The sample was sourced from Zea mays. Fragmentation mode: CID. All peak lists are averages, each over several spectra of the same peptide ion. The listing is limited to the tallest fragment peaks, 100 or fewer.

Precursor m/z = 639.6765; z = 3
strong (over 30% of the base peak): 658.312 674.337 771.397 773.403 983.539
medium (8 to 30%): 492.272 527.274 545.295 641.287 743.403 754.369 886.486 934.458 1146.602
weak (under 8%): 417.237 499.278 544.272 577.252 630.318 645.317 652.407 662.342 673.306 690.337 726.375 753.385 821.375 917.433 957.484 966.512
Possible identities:
1) LMLGENLYPLVEQLER, 99%
Modifications: none; Calculated mass: 1916.0077 Da; Explained intensity: 87%; Cleavages seen: 9 of 15; Order not fixed by the main ion series: L1-E5, L14-R16
Identified fragments: 983.539 is y8 | 773.403 is y6 | 674.337 is y5 | 771.397 is b7 | 658.312 is b6 | 886.486 is y7 | 492.272 is y8^2 | 545.295 is y4 | 754.369 is b7-NH3 | 934.458 is b8 | 743.403 is a7 | 641.287 is b6-NH3 | 1146.602 is y9 | 417.237 is y3 | 917.433 is b8-NH3 | 544.272 is b5 | 630.318 is a6 | 753.385 is b7-H2O | 966.512 is y8-NH3